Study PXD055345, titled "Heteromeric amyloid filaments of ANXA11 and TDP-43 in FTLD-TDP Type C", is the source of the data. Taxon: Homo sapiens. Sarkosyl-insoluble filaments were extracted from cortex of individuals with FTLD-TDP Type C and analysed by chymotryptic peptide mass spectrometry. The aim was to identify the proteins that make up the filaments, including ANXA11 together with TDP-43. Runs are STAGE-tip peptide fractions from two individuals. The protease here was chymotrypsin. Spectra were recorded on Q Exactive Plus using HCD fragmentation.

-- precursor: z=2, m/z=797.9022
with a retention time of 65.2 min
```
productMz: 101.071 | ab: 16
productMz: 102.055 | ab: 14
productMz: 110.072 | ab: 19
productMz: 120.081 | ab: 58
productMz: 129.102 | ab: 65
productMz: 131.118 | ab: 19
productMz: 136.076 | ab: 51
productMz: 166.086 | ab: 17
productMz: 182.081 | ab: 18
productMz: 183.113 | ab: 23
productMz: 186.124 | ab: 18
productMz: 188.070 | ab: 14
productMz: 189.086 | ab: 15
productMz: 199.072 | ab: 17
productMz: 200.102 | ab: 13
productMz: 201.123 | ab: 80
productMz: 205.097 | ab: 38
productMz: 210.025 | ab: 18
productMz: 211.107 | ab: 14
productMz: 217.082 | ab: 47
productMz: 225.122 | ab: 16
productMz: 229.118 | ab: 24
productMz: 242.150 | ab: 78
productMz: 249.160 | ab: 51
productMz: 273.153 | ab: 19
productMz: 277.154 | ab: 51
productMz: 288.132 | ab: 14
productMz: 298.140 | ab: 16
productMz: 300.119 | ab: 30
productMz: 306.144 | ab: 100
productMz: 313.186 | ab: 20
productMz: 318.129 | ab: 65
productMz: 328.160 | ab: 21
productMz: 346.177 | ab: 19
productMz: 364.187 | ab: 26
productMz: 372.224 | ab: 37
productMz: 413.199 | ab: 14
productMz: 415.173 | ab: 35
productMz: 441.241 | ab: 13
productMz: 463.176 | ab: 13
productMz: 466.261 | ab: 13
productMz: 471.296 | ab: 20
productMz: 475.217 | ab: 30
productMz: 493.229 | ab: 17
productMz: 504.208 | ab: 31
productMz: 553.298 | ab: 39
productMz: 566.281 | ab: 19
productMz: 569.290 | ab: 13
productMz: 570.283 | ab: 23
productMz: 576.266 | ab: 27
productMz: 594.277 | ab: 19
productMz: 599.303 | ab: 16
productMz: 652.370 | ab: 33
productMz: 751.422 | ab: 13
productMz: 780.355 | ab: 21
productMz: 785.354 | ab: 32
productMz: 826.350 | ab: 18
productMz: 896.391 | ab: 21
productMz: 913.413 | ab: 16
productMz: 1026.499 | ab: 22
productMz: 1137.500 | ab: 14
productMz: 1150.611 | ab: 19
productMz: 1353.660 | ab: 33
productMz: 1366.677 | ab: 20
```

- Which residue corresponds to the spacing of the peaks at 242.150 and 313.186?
  That is a gap of 71.036, so it matches alanine (A) (residue mass 71.037).

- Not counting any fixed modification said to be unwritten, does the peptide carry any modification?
  None.

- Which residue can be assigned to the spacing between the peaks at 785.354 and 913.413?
  The spacing comes out at 128.059. That corresponds to glutamine (Q), residue mass 128.059.

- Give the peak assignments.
  415.173 [y3 +HQM]; 599.303 [y5 +AL]; 785.354 [y7 +GE]; 913.413 [y8 +Q]; 1026.499 [y9 +L]; 1353.660 [y12 +AQQ]; 242.150 [b2 +IQ]; 313.186 [b3 +A]; 441.241 [b4 +Q]; 896.391 [y8-NH3]; 225.122 [b2-NH3]; 101.071 [immonium Q]; 102.055 [immonium E]; 110.072 [immonium H]

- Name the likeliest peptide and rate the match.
  - IQAQQLQGEALHQM, 99%

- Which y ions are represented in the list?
  y3, y5, y7, y8, y9 and y12.

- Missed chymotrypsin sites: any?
  After L6 and L11; 2 in total.

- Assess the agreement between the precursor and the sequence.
  The computed m/z is 797.9039; the error is therefore -2.2 ppm.

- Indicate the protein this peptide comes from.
  Signal transducer and activator of transcription 5B (STAT5B, P51692), residues 5 to 18.